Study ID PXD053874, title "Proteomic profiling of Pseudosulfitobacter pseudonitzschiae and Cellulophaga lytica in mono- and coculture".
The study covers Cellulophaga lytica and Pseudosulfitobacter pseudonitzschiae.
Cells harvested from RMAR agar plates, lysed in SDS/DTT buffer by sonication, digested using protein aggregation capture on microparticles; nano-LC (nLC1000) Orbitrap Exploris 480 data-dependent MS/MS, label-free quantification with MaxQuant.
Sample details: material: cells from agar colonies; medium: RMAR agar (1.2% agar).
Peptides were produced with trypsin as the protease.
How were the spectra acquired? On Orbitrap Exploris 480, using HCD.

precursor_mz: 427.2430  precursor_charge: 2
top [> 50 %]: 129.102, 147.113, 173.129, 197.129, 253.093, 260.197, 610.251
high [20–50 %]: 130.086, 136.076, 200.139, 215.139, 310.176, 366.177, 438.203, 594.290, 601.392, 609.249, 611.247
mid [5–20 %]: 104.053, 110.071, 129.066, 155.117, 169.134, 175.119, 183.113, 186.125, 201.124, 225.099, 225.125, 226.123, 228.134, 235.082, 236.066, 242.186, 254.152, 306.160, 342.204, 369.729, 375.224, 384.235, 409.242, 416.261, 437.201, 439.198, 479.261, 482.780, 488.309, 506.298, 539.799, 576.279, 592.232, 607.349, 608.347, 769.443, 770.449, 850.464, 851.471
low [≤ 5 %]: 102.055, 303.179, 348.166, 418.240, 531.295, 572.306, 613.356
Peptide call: DHILDLK (0.99)
Modified residues: none | Monoisotopic mass: 852.4705 Da | Precursor error: +1.1 ppm | Bonds covered: 6 of 6 | Measured neutral mass: 852.471 Da | Residues whose order the peaks leave open: none
What each peak is: 147.113: y1, 260.197: y2, 375.224: y3, 488.309: y4, 601.392: y5, 369.729: y6++, 253.093: b2, 366.177: b3, 479.261: b4, 594.290: b5, 129.102: y1-H2O, 130.086: y1-NH3, 242.186: y2-H2O, 235.082: b2-H2O, 348.166: b3-H2O, 576.279: b5-H2O, 225.099: a2, 418.240: prec-H2O++, 342.204: internal-ILD, 110.071: imm. H
Further peaks fit a co-eluting peptide: SLNLDKTPVYK, charge 3, m/z 426.57; its peaks: 201.124: b2, 310.176: y2, 409.242: y3, 506.298: y4, 607.349: y5, 850.464: y7